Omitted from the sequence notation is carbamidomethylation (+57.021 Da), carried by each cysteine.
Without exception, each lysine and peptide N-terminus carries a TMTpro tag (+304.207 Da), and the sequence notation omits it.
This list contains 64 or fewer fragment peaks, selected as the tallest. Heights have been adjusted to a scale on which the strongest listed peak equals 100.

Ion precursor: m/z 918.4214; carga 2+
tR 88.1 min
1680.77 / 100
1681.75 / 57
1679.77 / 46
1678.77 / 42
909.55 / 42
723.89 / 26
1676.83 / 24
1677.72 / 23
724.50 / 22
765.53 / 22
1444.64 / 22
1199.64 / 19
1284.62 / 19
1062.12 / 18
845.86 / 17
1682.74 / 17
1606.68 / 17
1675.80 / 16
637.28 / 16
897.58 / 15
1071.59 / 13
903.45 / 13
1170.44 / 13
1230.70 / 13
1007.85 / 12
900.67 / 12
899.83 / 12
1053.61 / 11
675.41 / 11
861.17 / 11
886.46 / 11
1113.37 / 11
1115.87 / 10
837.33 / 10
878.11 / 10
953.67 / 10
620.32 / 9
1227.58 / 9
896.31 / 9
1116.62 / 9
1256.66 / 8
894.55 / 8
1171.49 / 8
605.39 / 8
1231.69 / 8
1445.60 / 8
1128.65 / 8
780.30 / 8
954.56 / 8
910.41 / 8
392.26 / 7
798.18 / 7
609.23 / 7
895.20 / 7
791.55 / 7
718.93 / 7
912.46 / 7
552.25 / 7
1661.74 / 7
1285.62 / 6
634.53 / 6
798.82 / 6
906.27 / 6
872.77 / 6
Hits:
1. SCGGGGGSFGAGGGFGSR [0.99]
Modified residues: only the fixed ones | Elemental formula: C69[13C]7H115N23[15N]2O26S | Explained intensity: 32% | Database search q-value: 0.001 | Protein match: Keratin, type II cytoskeletal 1 (KRT1, P04264) | Protein positions: 48-65 | Cleavage: one end was not made by the enzyme | Residues whose order the peaks leave open: G13-S17
Annotation: y7 at 637.28 | y9 at 765.53 | y10 at 912.46 | y13 at 1113.37 | y14 at 1170.44 | y15 at 1227.58 | y16 at 1284.62 | y17 at 1444.64 | b1 at 392.26 | b2 at 552.25 | b3 at 609.23 | b6 at 780.30 | b7 at 837.33 | b9 at 1071.59 | b10 at 1128.65 | b11 at 1199.64 | b12 at 1256.66 | b17 at 1661.74 | y7-NH3 at 620.32 | y10-H2O at 894.55 | b8-H2O at 906.27 | b9-H2O at 1053.61 | a8 at 896.31 | p-H2O 2+ at 909.55 | y14 isotope at 1171.49 | y17 isotope at 1445.60

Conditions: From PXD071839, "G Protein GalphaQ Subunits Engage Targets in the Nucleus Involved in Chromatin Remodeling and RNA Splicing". The sample was taken from Homo sapiens. Conditions of this sample: strain: HEK293A; material: cells; extract: streptavidin pulldown of biotinylated proteins; multiplexed conditions: Galphaq(Q209L)-TurboID, Galphaq(wild type)-TurboID, TurboID-CaaX control. The proteins had been digested by trypsin. The instrument in this experiment was Orbitrap Fusion; ions were fragmented by CID. Fragments were measured at unit resolution, so match them within 0.5 m/z.